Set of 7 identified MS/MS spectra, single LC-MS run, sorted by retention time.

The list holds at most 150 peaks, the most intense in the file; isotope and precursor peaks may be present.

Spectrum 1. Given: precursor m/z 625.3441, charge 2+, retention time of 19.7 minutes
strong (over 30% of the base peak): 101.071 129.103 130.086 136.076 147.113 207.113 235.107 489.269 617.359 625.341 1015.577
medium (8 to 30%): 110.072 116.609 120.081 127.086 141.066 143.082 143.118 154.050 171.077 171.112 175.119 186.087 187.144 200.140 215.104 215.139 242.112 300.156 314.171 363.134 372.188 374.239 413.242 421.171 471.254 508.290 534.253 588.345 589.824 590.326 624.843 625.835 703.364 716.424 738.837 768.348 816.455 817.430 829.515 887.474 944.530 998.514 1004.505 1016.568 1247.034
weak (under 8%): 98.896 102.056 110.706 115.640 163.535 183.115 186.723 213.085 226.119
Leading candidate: AYADLVKN(deam)GAVK - 99%
PTMs: deamidation on N8 | Explained intensity: 63% | Bonds covered: 10 of 11 | Source protein: Threonine synthase (thrC, B0MBY8) | Stretches of unproven order: G9-A10
Explained peaks:
129.103  y1-H2O
130.086  y1-NH3
136.076  imm(Y)
143.118  internal AV-CO
147.113  y1
171.112  internal AV
207.113  a2
235.107  b2
300.156  internal ADL
372.188  internal KN(deam)GA
374.239  y4
421.171  b4
489.269  y5
508.290  y10++
534.253  b5
589.824  y11++
590.326  y11++ 13C
617.359  y6
625.341  prec++
716.424  y7
829.515  y8
944.530  y9
1004.505  b10
1015.577  y10

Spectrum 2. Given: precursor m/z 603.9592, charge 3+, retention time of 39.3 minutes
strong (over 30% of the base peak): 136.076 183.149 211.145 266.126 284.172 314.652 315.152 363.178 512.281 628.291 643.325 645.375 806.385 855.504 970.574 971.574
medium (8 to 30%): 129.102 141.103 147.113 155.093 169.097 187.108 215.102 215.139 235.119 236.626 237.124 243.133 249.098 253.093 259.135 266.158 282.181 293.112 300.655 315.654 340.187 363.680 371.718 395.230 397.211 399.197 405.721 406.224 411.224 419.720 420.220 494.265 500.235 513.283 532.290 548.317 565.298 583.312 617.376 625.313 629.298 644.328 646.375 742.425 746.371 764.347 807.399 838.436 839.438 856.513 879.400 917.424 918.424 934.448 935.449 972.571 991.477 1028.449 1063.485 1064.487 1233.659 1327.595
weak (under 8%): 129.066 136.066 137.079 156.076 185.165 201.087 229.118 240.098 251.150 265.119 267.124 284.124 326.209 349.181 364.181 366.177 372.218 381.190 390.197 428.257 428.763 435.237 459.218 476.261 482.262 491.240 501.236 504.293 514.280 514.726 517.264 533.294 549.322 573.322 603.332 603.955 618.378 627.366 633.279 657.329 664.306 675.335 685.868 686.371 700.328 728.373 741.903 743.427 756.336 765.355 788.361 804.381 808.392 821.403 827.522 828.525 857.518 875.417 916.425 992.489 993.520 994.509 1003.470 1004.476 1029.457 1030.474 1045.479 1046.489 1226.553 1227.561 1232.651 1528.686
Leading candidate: APLEATYEQYMLDHK picked at isotope +1 - 99%
PTMs: none | Explained intensity: 33% | Bonds covered: 13 of 14 | Source protein: Phosphoribosylformylglycinamidine synthase (ANACAC_00434, B0MA60) | Stretches of unproven order: A1-P2
Explained peaks:
129.102  y1-H2O
136.076  imm(Y)
137.079  imm(Y) 13C
141.103  a2
147.113  y1
169.097  b2
282.181  b3
284.172  y2
340.187  internal PLE
366.177  internal LDH
381.190  y3-H2O
399.197  y3
411.224  b4
459.218  y7-NH3++
482.262  b5
494.265  y4-H2O
512.281  y4
513.283  y4 13C
565.298  b6-H2O
583.312  b6
625.313  y5-H2O
643.325  y5
644.328  y5 13C
664.306  y10++
675.335  internal PLEATY
728.373  b7-H2O
746.371  b7
764.347  y12++
806.385  y6
875.417  b8
916.425  y7-H2O
917.424  y7-NH3
918.424  y7-NH3 13C
934.448  y7
935.449  y7 13C
1003.470  b9
1004.476  b9 13C
1045.479  y8-H2O
1046.489  y8-H2O 13C
1063.485  y8
1064.487  y8 13C
1226.553  y9
1227.561  y9 13C
1327.595  y10

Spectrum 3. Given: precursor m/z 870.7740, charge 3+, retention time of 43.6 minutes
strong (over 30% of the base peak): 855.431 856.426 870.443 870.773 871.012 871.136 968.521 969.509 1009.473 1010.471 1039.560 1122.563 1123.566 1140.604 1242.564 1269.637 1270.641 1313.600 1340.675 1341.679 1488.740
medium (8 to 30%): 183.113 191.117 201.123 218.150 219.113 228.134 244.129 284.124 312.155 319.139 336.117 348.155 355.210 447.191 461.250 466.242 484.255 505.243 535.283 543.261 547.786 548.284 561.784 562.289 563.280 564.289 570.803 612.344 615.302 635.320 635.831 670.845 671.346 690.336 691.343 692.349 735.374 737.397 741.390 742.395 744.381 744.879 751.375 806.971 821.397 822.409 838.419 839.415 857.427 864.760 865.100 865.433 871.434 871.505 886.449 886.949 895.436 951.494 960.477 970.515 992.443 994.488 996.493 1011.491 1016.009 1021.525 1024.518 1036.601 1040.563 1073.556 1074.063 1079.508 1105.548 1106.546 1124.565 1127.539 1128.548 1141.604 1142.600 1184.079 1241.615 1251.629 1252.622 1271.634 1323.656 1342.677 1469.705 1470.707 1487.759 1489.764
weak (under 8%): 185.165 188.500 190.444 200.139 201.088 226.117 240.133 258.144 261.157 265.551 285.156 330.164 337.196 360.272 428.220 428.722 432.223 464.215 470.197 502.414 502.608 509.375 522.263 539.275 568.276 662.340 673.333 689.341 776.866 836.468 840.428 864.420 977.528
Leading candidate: KDGYVQFGNIFAETALNEKEHAK picked at isotope +1 - 99%
PTMs: none | Explained intensity: 66% | Bonds covered: 19 of 22 | Source protein: Rubrerythrin (ANACAC_02855, B0MH93) | Stretches of unproven order: K1-D2, G3-Y4, A22-K23
Explained peaks:
191.117  internal FA-CO
200.139  y2-H2O
201.088  internal AE
201.123  y2-NH3
218.150  y2
219.113  internal FA
226.117  b2-H2O
228.134  internal VQ
240.133  internal EK-H2O
244.129  b2
258.144  internal EK
284.124  b3-NH3
285.156  internal GNI
319.139  internal FGN
336.117  internal DGY
348.155  internal FAE
355.210  y3
428.220  y7++
428.722  y7++ 13C
432.223  internal VQFG
447.191  b4-NH3
464.215  b4
466.242  y4-H2O
484.255  y4
505.243  b9++
561.784  b10++
562.289  y10-NH3++
563.280  b5
570.803  y10++
612.344  y5
635.320  b11++
662.340  y12-NH3++
670.845  b12++
671.346  b12++ 13C
673.333  b6-H2O
691.343  b6
692.349  b6 13C
735.374  y13-H2O++
741.390  y6
742.395  y6 13C
744.381  y13++
744.879  y13++ 13C
776.866  b14-H2O++
821.397  b15++
838.419  b7
839.415  b7 13C
855.431  y7
864.420  prec-H2O+++
864.760  prec-H2O+++ 13C
865.100  prec-H2O+++ 13C2
865.433  prec-H2O+++ 13C3
870.443  prec+++
870.773  prec+++ 13C
886.449  y16++
886.949  y16++ 13C
895.436  b8
951.494  y8-NH3
968.521  y8
992.443  b9-NH3
1009.473  b9
1010.471  b9 13C
1021.525  y9-H2O
1039.560  y9
1040.563  y9 13C
1073.556  y19++
1074.063  y19++ 13C
1105.548  b10-NH3
1106.546  b10-NH3 13C
1122.563  b10
1123.566  b10 13C
1124.565  b10 13C2
1140.604  y10
1141.604  y10 13C
1142.600  y10 13C2
1251.629  b11-H2O
1252.622  b11-H2O 13C
1269.637  b11
1270.641  b11 13C
1271.634  b11 13C2
1323.656  b12-NH3
1340.675  b12
1341.679  b12 13C
1342.677  b12 13C2
1469.705  b13
1470.707  b13 13C
1487.759  y13

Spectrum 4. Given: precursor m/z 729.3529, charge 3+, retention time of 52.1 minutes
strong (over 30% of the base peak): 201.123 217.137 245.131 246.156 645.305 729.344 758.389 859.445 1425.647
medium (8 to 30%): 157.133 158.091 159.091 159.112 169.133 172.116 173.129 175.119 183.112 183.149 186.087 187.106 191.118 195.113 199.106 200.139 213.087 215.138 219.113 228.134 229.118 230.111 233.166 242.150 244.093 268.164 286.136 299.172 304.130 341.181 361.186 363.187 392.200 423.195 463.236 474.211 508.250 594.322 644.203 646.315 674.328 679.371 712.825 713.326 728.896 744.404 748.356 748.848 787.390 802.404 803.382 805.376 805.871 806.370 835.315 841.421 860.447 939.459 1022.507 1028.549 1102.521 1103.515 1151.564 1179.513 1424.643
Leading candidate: MIFALNAGSEEYTLHFDAR picked at isotope +1 - 95%
PTMs: none | Explained intensity: 54% | Bonds covered: 15 of 18 | Source protein: Alpha amylase, catalytic domain protein (ANACAC_00945, B0MC02) | Stretches of unproven order: M1-I2, G8-E10
Explained peaks:
158.091  y1-NH3
175.119  y1
186.087  internal NA
191.118  internal FA-CO
200.139  internal LN-CO
215.138  internal TL
217.137  a2
219.113  internal FA
228.134  internal LN
245.131  b2
246.156  y2
299.172  internal ALN
361.186  y3
392.200  b3
463.236  b4
508.250  y4
645.305  y5
712.825  y12++
713.326  y12++ 13C
748.356  y13++
758.389  y6
805.376  y14++
805.871  y14++ 13C
806.370  y14++ 13C2
841.421  y7-H2O
859.445  y7
860.447  y7 13C
1022.507  y8
1151.564  y9
1424.643  y12
1425.647  y12 13C

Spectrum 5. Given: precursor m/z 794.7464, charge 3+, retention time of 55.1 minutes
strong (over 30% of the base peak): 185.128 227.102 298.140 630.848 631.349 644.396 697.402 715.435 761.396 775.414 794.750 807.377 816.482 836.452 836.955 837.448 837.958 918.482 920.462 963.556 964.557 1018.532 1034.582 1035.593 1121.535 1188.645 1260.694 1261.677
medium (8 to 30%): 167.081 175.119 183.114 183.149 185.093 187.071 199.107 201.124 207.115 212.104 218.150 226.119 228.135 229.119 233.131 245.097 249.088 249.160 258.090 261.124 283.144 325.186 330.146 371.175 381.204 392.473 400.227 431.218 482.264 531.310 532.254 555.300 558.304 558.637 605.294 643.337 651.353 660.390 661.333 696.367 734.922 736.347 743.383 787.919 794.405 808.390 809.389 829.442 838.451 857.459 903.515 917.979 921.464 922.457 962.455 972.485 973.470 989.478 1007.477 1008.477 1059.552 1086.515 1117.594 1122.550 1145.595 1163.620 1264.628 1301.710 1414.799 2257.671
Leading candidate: KM(ox)LSEMAISNPEAFTALVDVAK picked at isotope +1 - 90%; or KMLSEM(ox)AISNPEAFTALVDVAK picked at isotope +1 - 5%
Too few site-determining ions to place the modification firmly.
PTMs: oxidation on M2 | Explained intensity: 35% | Bonds covered: 14 of 21 | Source protein: Large ribosomal subunit protein bL20 (rplT, B0MJJ6) | Stretches of unproven order: K1-E5, V18-V20, A21-K22
Explained peaks for the leading candidate:
201.124  y2-NH3
218.150  y2
298.140  internal PEA
400.227  y8-NH3++
531.310  y5
605.294  b5
630.848  y12++
631.349  y12++ 13C
644.396  y6
715.435  y7
736.347  b6
787.919  y15++
794.405  prec+++
807.377  b7
816.482  y8
920.462  b8
921.464  b8 13C
963.556  y9
964.557  y9 13C
989.478  b9-H2O
1007.477  b9
1008.477  b9 13C
1034.582  y10
1035.593  y10 13C
1121.535  b10
1163.620  y11
1260.694  y12

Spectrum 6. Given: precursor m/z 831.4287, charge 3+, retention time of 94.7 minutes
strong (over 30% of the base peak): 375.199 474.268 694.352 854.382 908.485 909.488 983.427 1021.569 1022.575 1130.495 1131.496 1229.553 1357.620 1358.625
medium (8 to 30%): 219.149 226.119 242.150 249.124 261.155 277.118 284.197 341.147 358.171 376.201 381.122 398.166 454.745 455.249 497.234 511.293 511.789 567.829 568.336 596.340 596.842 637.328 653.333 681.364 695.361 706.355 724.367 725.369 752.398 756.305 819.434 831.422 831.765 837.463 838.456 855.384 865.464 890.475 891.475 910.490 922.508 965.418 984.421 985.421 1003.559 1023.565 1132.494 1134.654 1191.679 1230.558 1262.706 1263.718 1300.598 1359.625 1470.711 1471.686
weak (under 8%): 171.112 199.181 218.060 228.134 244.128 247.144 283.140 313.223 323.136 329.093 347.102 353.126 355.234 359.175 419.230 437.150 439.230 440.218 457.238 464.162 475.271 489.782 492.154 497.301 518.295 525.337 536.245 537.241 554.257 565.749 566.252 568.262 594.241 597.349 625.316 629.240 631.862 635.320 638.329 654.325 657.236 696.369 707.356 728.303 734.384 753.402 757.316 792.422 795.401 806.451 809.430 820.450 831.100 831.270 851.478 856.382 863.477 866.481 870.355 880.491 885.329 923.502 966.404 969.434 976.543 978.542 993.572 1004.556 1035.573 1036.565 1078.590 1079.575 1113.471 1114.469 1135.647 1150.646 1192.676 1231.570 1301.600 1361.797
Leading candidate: GVGPQDVALAIIGAVFEC(cam)GYVNNK picked at isotope +1 - 99%
PTMs: carbamidomethylation on C18 | Explained intensity: 73% | Bonds covered: 17 of 23 | Source protein: Aconitase domain protein (ANACAC_01202, B0MCB1) | Stretches of unproven order: G1-Q5, L9-A10, N23-K24
Explained peaks:
171.112  internal VA
218.060  internal C(cam)G
219.149  internal VF-CO
226.119  internal PQ
228.134  internal GAV
242.150  internal IGA
244.128  y2-NH3
247.144  internal VF
249.124  internal FE-CO
261.155  y2
277.118  internal FE
283.140  internal GPQ
284.197  internal VAL
329.093  internal EC(cam)G-H2O
341.147  internal PQD
347.102  internal EC(cam)G
355.234  internal VALA
358.171  y3-NH3
359.175  y3-NH3 13C
375.199  y3
376.201  y3 13C
381.122  internal C(cam)GY
398.166  internal GPQD
437.150  internal FEC(cam)
439.230  b5
457.238  y4-NH3
474.268  y4
475.271  y4 13C
536.245  b6-H2O
554.257  b6
565.749  y9++
566.252  y9++ 13C
635.320  b7-H2O
637.328  y5
638.329  y5 13C
653.333  b7
694.352  y6
695.361  y6 13C
696.369  a8
706.355  b8-H2O
707.356  b8-H2O 13C
724.367  b8
725.369  b8 13C
819.434  b9-H2O
831.100  prec+++
854.382  y7
855.384  y7 13C
856.382  y7 13C2
880.491  a10
890.475  b10-H2O
891.475  b10-H2O 13C
908.485  b10
909.488  b10 13C
910.490  b10 13C2
965.418  y8-H2O
966.404  y8-NH3
983.427  y8
993.572  a11
1003.559  b11-H2O
1004.556  b11-H2O 13C
1021.569  b11
1022.575  b11 13C
1113.471  y9-NH3
1114.469  y9-NH3 13C
1130.495  y9
1131.496  y9 13C
1132.494  y9 13C2
1134.654  b12
1191.679  b13
1192.676  b13 13C
1229.553  y10
1230.558  y10 13C
1231.570  y10 13C2
1262.706  b14
1263.718  b14 13C
1300.598  y11
1301.600  y11 13C
1357.620  y12
1358.625  y12 13C
1359.625  y12 13C2
1361.797  b15
1470.711  y13

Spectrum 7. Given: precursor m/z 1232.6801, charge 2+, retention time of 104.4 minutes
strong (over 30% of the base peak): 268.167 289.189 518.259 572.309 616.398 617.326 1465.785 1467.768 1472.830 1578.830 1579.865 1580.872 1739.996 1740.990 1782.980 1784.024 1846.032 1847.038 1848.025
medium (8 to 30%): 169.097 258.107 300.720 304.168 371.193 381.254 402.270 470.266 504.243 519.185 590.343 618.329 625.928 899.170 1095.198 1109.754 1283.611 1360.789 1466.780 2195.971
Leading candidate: FVGAELPAVIGSVC(cam)SM(ox)VITILAAK picked at isotope +2 - 90%
PTMs: carbamidomethylation on C14 and oxidation on M16 | Explained intensity: 41% | Bonds covered: 8 of 23 | Source protein: L-lactate permease (ANACAC_01343, B0MCQ1) | Stretches of unproven order: F1-G3, A4-E5, P7-V9, G11-I18, T19-I20, A22-K24
Explained peaks:
258.107  internal GAE
268.167  internal PAV
289.189  y3
304.168  b3
371.193  internal GAEL
402.270  y4
504.243  b5
616.398  y6
617.326  b6
618.329  b6 13C
1465.785  y14
1466.780  y14 13C
1578.830  y15
1846.032  y18
1847.038  y18 13C

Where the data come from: The study covers Anaerostipes caccae and Pseudoramibacter alactolyticus. Protein cleavage by trypsin. Fragment spectra were generated by HCD and measured on Q Exactive.